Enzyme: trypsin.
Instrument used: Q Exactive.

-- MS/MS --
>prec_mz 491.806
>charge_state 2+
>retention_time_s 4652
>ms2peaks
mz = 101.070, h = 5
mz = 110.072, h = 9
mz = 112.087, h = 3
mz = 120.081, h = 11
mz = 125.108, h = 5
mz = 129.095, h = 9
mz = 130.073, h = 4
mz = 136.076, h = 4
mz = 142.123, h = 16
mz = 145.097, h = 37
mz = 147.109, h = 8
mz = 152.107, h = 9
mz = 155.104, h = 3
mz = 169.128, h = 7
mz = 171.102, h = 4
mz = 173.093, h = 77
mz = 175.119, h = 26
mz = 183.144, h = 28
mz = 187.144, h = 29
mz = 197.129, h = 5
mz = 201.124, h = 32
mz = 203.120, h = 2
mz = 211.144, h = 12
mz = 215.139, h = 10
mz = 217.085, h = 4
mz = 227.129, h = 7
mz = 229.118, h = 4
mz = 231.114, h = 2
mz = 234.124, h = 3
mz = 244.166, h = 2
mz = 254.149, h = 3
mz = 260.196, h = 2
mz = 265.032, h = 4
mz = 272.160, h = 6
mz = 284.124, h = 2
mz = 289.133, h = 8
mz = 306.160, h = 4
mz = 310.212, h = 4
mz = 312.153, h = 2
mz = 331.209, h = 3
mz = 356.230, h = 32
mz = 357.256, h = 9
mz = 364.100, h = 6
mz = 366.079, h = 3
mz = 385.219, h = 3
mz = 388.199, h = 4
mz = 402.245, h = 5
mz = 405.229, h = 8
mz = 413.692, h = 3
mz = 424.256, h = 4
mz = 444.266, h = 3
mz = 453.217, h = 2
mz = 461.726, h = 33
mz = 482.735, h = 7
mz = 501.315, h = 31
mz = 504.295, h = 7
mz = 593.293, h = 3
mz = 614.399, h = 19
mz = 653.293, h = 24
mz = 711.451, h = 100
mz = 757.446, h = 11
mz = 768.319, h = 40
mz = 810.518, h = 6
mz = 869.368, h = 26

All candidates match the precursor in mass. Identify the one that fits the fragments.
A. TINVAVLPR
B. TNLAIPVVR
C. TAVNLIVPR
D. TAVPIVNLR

The answer is TAVPIVNLR, option D.

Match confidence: 0.99
Assigned peaks: 112.09 = imm(R-NH3) | 145.10 = a2 | 173.09 = b2 | 175.12 = y1 | 197.13 = internal VP | 211.14 = internal PI | 244.17 = a3 | 254.15 = b3-H2O | 272.16 = b3 | 310.21 = internal VPI | 356.23 = y6++ | 385.22 = y3-NH3 | 402.25 = y3 | 424.26 = internal PIVN | 501.32 = y4 | 614.40 = y5 | 711.45 = y6 | 810.52 = y7
Looks chimeric with: LTDC[Methylthio]VVMR [z=2] - 215.14 = b2 | 306.16 = y2 | 405.23 = y3 | 504.30 = y4 | 653.29 = y5 | 768.32 = y6 | 869.37 = y7